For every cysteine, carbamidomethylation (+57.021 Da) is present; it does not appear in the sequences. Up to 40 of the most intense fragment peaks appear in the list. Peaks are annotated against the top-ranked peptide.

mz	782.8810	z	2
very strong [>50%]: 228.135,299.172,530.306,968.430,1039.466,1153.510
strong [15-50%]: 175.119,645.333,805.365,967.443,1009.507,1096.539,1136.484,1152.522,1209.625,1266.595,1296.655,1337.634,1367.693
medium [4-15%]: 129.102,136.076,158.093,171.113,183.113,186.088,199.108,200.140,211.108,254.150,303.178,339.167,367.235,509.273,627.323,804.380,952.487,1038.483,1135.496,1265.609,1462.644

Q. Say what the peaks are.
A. 136.076 is imm. Y, 158.093 is y1-17, 175.119 is y1, 186.088 is int(NA), 200.140 is a2, 211.108 is b2-17, 228.135 is b2, 299.172 is b3, 303.178 is y2, 509.273 is b5-17, 530.306 is y4, 645.333 is y5, 805.365 is y6, 968.430 is y7, 1039.466 is y8, 1136.484 is y9-17, 1153.510 is y9, 1266.595 is y10, 1337.634 is y11

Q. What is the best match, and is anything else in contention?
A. LNALNAYCN(+0.98)NLQR
Estimated probability: 0.95
Close rivals: none

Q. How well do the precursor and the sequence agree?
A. Theoretical m/z 782.8805; mass error +0.7 ppm.